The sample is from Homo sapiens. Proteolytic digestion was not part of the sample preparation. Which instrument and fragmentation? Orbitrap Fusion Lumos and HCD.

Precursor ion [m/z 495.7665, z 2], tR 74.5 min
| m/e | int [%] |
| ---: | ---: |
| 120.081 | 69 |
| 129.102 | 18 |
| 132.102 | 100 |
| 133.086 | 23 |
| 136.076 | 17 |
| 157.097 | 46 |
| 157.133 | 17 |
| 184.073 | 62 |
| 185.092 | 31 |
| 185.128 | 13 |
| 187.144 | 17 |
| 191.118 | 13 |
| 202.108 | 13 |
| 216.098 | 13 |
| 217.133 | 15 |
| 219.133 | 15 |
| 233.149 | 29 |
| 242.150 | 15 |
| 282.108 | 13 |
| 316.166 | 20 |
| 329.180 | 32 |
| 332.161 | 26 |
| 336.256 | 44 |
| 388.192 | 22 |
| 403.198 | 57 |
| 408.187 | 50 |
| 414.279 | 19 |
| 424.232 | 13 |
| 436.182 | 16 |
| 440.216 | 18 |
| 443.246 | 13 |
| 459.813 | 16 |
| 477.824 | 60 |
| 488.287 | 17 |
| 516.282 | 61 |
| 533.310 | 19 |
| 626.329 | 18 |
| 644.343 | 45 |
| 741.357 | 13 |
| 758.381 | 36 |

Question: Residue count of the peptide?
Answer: It has 9 residues.

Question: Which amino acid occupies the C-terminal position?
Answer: Residue: leucine or isoleucine (L/I).

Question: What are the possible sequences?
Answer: SPFALQNTI
Confidence: near certain

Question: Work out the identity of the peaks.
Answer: 120.081 imm(F), 132.102 y1, 157.097 a2, 157.133 AL-CO internal, 185.092 b2, 185.128 AL internal, 216.098 NT internal, 233.149 y2, 242.150 LQ internal, 316.166 PFA internal, 329.180 y3-H2O, 332.161 b3, 403.198 b4, 488.287 a5, 516.282 b5, 626.329 b6-H2O, 644.343 b6, 741.357 b7-NH3, 758.381 b7

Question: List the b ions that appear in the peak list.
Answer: b2, b3, b4, b5, b6 and b7.

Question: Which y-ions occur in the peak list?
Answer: y1 and y2.